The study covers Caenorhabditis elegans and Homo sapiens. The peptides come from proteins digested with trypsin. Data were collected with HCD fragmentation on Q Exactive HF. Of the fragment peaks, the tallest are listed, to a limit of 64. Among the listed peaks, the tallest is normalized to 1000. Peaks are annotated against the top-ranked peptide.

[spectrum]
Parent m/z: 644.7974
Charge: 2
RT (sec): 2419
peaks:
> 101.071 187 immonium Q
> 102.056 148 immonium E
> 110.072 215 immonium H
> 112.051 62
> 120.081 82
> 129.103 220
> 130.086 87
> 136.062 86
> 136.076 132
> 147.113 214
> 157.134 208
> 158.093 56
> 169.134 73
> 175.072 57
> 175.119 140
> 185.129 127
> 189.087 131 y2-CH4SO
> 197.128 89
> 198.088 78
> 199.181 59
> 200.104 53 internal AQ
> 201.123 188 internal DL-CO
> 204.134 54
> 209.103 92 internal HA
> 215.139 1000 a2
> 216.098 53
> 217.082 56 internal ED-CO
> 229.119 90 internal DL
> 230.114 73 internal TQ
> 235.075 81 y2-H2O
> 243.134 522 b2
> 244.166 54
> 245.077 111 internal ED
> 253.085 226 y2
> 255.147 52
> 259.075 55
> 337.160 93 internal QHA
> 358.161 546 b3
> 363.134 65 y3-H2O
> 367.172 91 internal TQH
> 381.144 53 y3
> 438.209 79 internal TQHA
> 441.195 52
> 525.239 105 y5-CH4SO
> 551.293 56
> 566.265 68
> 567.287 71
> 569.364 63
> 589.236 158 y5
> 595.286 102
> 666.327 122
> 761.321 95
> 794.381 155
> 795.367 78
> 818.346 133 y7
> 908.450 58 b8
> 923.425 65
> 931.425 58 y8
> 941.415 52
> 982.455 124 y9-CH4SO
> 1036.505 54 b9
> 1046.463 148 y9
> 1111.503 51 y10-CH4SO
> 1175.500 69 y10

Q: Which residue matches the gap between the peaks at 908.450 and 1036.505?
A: Observed 128.055, residue mass 128.059, matched to glutamine (Q).

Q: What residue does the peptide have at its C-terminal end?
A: It is serine (S).

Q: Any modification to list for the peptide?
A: Yes, namely oxidation on M10.

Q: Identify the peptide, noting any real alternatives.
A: IEDLTQHAQM(+15.99)S [99%]

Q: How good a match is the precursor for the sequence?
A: +2.9 ppm, based on a calculated m/z of 644.7955.

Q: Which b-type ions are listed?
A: b2, b3, b8 and b9.

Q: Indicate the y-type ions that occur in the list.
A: y2, y3, y5, y7, y8, y9 and y10.

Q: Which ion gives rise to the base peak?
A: m/z 215.139: a2, the first 2 residues (IE), charge 1+, minus CO.